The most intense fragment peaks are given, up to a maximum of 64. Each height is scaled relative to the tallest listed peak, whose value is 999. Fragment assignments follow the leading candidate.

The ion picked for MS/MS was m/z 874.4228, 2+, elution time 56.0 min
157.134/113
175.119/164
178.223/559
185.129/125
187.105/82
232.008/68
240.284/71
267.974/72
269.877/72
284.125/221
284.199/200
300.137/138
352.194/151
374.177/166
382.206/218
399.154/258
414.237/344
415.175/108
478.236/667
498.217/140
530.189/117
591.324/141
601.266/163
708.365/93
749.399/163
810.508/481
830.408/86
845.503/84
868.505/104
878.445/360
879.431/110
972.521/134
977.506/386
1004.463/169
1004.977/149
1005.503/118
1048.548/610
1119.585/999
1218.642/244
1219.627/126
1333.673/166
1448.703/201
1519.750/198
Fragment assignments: 157.13 = internal AL-CO | 175.12 = y1 | 185.13 = internal AL | 284.13 = internal PAD | 300.14 = b3 | 399.15 = internal PADD | 498.22 = internal PADDV | 530.19 = b5 | 591.32 = y5 | 749.40 = y7 | 878.45 = y8 | 977.51 = y9 | 1048.55 = y10 | 1119.59 = y11 | 1218.64 = y12 | 1333.67 = y13 | 1448.70 = y14 | 1519.75 = y15
Best hit: MPADDVAAVESAMTALR 99%
Modifications: none
Mass error: +1.7 ppm
Intensity explained: 51%
Backbone bonds with an ion: 11 of 16
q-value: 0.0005
Protein match: Heat shock protein 70-4 (HSP70-4, V9VDF5)
Stretches of unproven order: M1-P2, S11-A12, M13-L16

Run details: This sample is of Pyropia haitanensis origin. Sample conditions: material: thalli; treatment: desiccation to 5% relative water content. Enzyme: trypsin. Fragmentation was carried out by HCD, with Orbitrap Fusion Lumos as the instrument.